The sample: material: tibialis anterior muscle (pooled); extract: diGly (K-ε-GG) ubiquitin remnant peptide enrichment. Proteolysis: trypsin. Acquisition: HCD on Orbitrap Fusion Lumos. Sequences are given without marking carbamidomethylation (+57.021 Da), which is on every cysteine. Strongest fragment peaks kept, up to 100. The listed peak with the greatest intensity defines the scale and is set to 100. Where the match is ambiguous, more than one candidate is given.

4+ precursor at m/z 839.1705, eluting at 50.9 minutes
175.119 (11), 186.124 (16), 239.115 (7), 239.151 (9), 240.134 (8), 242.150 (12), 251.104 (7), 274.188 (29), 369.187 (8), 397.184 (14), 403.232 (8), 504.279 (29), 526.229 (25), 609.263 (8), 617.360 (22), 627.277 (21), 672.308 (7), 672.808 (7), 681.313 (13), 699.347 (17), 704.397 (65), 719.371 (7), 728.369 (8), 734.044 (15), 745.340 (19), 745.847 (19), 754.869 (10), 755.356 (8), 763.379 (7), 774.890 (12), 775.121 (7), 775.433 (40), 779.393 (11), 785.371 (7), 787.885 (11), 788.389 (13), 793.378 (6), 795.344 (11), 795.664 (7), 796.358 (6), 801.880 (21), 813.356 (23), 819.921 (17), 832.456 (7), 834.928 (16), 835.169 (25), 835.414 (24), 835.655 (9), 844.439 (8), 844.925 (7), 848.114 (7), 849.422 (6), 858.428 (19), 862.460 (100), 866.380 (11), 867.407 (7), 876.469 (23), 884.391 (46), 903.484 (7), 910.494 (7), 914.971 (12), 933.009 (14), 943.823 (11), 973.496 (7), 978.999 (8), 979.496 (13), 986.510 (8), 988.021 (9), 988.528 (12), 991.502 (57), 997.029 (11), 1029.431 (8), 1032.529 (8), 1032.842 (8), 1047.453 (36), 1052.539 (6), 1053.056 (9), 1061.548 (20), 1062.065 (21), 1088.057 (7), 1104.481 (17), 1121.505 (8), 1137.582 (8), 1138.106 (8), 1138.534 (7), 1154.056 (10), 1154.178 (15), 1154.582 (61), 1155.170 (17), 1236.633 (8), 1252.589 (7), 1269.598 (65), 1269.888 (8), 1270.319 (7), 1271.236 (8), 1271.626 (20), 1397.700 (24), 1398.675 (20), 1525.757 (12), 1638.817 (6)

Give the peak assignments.
175.119 (y1 +R), 274.188 (y2 +V), 403.232 (y3 +E), 504.279 (y4 +T), 617.360 (y5 +L), 704.397 (y6 +S), 775.433 (y7 +A), 862.460 (y8 +S), 991.502 (y9 +E), 1154.582 (y10 +Y), 1269.598 (y11 +D), 1397.700 (y12 +K), 699.347 (y12++), 1525.757 (y13 +Q), 763.379 (y13++), 1638.817 (y14 +L), 819.921 (y14++), 876.469 (y15++ +L), 933.009 (y16++ +I), 997.029 (y17++ +Q), 1061.548 (y18++ +E), 986.510 (y25+++), 397.184 (b4), 526.229 (b5 +E), 627.277 (b6 +T), 813.356 (b7 +W), 884.391 (b8 +A), 1047.453 (b9 +Y), 1104.481 (b10 +G), 681.313 (b12++ +KE), 745.340 (b13++ +Q), 801.880 (b14++ +I), 858.428 (b15++ +L), 914.971 (b16++ +L), 978.999 (b17++ +Q), 734.044 (b19+++ +KD), 788.389 (b20+++ +Y), 973.496 (y9-H2O), 1252.589 (y11-NH3), 754.869 (y13-NH3++), 988.021 (y17-H2O++), 988.528 (y17-NH3++), 1052.539 (y18-H2O++), 1053.056 (y18-NH3++), 609.263 (b6-H2O), 795.344 (b7-H2O), 866.380 (b8-H2O), 1029.431 (b9-H2O), 672.308 (b12-H2O++), 672.808 (b12-NH3++), 793.378 (b14-NH3++), 849.422 (b15-H2O++), 369.187 (a4), 834.928 (precursor-NH3++++), 186.124 (int GK), 239.115 (int TH), 242.150 (int QI), 745.847 (b13++ isotope), 979.496 (b17++ isotope)

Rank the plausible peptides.
ASTHETWAYGKEQILLQKDYESASLTEVR
Posterior probability: 99%